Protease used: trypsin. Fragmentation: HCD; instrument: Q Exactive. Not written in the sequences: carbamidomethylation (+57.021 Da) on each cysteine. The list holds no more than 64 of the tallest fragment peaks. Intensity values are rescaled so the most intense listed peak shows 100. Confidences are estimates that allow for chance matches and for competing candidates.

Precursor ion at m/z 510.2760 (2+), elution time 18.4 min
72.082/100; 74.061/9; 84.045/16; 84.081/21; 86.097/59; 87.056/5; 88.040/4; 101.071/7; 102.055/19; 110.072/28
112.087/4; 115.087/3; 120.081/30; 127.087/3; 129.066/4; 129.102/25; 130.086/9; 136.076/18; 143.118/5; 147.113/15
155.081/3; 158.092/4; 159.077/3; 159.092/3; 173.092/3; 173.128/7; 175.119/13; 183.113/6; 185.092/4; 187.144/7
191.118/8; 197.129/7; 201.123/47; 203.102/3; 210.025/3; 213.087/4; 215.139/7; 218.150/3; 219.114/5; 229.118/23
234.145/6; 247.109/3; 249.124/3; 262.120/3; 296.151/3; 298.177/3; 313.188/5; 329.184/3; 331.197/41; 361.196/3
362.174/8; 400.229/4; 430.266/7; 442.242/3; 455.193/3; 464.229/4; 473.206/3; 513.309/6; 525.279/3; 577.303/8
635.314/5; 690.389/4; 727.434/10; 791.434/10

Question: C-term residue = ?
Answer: It is lysine (K).

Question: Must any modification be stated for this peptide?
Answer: Yes. To report: oxidation on M5.

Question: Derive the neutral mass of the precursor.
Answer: It comes to 1018.537 Da, via (m/z − 1.00728) × 2.

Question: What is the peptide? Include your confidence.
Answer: VETLM[+15.9949]VPSK
How sure: 0.99

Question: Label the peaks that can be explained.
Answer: 72.082 -> imm. V; 86.097 -> imm. L/I; 201.123 -> a2; 331.197 -> y3; 129.102 -> y1-H2O; 229.118 -> b2; 84.081 -> imm. K-NH3; 102.055 -> imm. E; 84.045 -> imm. E-H2O; 147.113 -> y1; 791.434 -> y7; 727.434 -> y7-CH4SO; 74.061 -> imm. T; 130.086 -> y1-NH3; 577.303 -> y5; 362.174 -> internal TLM[+15.9949]; 215.139 -> internal TL; 187.144 -> internal TL-CO; 430.266 -> y4; 197.129 -> internal VP; 234.145 -> y2; 219.114 -> internal M[+15.9949]V-CO; 313.188 -> y3-H2O; 690.389 -> y6; 185.092 -> internal PS; 247.109 -> internal M[+15.9949]V